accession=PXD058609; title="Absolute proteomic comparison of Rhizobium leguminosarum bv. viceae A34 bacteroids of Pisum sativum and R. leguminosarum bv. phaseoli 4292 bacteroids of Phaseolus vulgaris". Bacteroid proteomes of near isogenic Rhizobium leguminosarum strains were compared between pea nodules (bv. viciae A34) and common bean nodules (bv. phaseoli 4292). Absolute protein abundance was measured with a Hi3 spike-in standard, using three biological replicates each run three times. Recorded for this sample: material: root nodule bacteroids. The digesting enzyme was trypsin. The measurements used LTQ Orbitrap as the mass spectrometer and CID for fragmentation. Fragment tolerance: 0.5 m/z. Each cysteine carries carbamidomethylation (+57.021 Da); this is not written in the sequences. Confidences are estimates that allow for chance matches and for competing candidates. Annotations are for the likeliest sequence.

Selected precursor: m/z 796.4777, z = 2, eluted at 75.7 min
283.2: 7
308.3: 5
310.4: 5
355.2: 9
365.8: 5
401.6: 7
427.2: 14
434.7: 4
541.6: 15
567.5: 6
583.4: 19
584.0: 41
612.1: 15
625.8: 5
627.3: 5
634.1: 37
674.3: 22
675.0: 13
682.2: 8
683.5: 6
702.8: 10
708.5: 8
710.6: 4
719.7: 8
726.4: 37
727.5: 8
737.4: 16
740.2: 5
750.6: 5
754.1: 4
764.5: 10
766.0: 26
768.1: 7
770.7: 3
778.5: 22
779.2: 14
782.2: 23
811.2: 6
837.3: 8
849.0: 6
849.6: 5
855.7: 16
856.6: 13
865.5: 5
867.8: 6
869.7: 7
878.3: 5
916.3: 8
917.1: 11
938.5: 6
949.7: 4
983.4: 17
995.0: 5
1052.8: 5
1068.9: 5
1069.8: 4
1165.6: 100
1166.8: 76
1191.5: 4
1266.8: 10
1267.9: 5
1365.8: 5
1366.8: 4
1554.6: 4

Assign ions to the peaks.
- y10, 1165.6
- y10 M+1, 1166.8
- y11(2+), 634.1
- y6, 726.4
- y10(2+), 583.4
- b7, 737.4
- b4, 427.2
- y11, 1266.8
- y6 M+1, 727.5
- y6-18, 708.5
- y12(2+), 683.5
- y11 M+1, 1267.9
- b3-18, 308.3
- y12, 1365.8
- y12 M+1, 1366.8

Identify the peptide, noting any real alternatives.
LLVTPNVEPEVIIR, 99%

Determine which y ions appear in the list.
y6, y10, y11 and y12.

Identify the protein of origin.
2-dehydro-3-deoxy-6-phosphogalactonate aldolase (E0H31_23575, A0A8G2IYV9, Rhizobium leguminosarum), residues 87 to 100; number of other genes with the same peptide: 1.